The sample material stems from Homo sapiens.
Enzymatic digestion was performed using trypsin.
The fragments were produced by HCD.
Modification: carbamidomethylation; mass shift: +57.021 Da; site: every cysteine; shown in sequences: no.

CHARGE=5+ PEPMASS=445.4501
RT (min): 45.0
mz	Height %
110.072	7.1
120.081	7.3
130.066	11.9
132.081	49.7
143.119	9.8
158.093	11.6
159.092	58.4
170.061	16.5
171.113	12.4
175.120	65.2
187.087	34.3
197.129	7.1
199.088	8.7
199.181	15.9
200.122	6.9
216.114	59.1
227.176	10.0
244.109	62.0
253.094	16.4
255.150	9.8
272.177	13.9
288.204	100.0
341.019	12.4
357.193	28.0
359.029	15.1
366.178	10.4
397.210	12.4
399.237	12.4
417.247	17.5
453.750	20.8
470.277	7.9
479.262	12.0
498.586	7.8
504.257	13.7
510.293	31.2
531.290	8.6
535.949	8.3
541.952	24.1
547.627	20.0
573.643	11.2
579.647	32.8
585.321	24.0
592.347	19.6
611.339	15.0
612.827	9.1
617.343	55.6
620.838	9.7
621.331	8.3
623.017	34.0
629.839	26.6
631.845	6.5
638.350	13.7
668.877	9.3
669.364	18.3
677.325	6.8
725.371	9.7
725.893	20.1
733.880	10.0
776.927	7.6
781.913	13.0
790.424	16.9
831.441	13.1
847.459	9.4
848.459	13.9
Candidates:
* LGWILIHDRRDIFGNEIR | high
Modified residues: none; Formula: C101H159N31O26; Protein's organism: Homo sapiens
Peak labels: 110.072 is imm H | 120.081 is imm F | 143.119 is a2 | 158.093 is y1-NH3 | 159.092 is imm W | 171.113 is b2 | 175.120 is y1 | 200.122 is y3-H2O^2 | 288.204 is y2 | 357.193 is b3 | 366.178 is int IHD | 399.237 is y3-H2O | 417.247 is y3 | 470.277 is b4 | 479.262 is int LIHD | 531.290 is y4 | 547.627 is y13^3 | 585.321 is y14^3 | 623.017 is y15^3 | 629.839 is y10-NH3^2 | 638.350 is y10^2 | 831.441 is y7-NH3 | 848.459 is y7